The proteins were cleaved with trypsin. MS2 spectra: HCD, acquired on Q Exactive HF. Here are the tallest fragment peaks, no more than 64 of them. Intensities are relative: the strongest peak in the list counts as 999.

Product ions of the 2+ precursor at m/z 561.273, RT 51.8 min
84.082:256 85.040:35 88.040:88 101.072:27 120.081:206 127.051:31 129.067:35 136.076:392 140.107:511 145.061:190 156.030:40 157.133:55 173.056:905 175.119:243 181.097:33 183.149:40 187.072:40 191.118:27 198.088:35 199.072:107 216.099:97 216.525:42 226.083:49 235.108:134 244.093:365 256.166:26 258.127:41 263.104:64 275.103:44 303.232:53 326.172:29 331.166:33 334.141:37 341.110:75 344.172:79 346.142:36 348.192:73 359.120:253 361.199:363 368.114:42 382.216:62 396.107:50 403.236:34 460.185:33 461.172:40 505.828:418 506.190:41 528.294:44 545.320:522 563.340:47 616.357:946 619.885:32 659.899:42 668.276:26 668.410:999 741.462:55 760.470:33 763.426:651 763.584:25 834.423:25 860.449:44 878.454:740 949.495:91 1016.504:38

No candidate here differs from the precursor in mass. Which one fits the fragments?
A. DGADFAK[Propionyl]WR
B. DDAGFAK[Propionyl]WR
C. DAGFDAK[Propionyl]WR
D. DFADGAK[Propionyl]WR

A, namely DGADFAK[Propionyl]WR.

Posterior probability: 0.90
Annotation:
88.04	a(1)
101.07	int. GA-CO
120.08	Imm-F
129.07	int. GA
145.06	a(2)
173.06	b(2)
175.12	y(1)
187.07	int. AD
216.10	a(3)
226.08	b(3)-H2O
235.11	int. DF-CO
244.09	b(3)
256.17	int. AK[Propionyl]
263.10	int. DF
334.14	int. ADF
341.11	b(4)-H2O
344.17	y(2)-NH3
359.12	b(4)
361.20	y(2)
382.22	y(5)²⁺
403.24	int. FAK[Propionyl]
506.19	b(5)
528.29	y(3)-NH3
545.32	y(3)
616.36	y(4)
763.43	y(5)
860.45	y(6)-H2O
878.45	y(6)
949.50	y(7)